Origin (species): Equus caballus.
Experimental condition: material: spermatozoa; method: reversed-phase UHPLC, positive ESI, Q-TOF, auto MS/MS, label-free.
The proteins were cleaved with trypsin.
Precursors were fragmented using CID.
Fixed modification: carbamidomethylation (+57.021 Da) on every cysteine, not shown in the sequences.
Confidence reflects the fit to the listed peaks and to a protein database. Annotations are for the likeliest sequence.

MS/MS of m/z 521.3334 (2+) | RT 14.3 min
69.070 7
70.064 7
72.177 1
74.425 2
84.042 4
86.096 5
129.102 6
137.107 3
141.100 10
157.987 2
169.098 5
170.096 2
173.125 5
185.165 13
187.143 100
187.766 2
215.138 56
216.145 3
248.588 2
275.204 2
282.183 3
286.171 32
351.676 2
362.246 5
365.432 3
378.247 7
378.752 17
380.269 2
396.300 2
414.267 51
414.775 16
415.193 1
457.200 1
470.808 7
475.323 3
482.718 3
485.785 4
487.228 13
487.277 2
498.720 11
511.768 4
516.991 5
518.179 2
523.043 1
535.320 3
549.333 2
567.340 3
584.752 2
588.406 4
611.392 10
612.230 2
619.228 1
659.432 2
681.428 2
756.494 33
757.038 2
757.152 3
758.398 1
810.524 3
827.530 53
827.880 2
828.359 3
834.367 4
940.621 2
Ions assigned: 70.064 imm P; 86.096 imm L/I; 129.102 y1-H2O; 169.098 int AP; 187.143 a2; 215.138 b2; 275.204 y2; 286.171 b3; 362.246 y3; 378.752 y7^2+; 414.267 y8^2+; 470.808 y9^2+; 475.323 y4; 549.333 b6-H2O; 567.340 b6; 588.406 y5; 756.494 y7; 810.524 y8-NH3; 827.530 y8; 940.621 y9
Proposed peptides: {"TIAPALISKK": 0.99}
Mods: none
Monoisotopic mass: 1040.6594 Da
Precursor mass error: -6.8 ppm
Share of listed intensity explained: 69%
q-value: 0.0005
From protein: phosphopyruvate hydratase (ENO1, A0A3Q2IEM4)
Position in protein: 195-204
Protein's organism: Equus caballus
Neutral mass: 1040.652 Da
Order not fixed by the main ion series: P4-A5